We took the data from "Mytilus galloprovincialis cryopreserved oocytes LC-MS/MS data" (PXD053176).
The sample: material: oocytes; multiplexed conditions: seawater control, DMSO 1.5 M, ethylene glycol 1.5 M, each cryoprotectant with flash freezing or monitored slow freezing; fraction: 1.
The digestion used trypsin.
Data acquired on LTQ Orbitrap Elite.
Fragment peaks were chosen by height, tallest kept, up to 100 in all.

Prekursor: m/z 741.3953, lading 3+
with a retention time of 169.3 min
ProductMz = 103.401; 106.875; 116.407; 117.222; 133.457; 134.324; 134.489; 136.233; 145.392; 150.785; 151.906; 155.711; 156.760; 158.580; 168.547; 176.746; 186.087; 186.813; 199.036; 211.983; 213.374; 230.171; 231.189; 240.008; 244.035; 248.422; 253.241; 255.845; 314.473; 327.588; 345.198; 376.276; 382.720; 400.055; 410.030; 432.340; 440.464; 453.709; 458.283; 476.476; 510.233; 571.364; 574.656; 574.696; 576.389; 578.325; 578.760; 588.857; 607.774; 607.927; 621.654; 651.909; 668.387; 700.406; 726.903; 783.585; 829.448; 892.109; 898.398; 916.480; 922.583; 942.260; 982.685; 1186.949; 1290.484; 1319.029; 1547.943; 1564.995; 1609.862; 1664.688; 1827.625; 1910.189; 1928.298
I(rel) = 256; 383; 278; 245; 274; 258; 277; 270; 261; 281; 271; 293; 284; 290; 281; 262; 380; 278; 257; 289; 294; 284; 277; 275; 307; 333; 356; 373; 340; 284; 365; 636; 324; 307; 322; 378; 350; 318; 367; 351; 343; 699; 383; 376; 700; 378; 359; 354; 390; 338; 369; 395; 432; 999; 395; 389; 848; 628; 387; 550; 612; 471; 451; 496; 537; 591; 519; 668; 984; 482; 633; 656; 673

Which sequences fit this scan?
[TMT6plex]-DLLEESLEETEETVK[TMT6plex] - confident, 99%

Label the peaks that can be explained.
y1 376.276; y3 576.389; b1 345.198; b2 458.283; b3 571.364; b4 700.406; b5 829.448; b6 916.480; whole tag 230.171

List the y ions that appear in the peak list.
y1 and y3.

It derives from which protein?
Uncharacterized protein (MGAL_10B005616, A0A8B6ED36), residues 31 to 45.

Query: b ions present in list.
b1, b2, b3, b4, b5 and b6.

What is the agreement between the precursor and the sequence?
Using the theoretical m/z of 741.3946, one obtains an error of +1.0 ppm.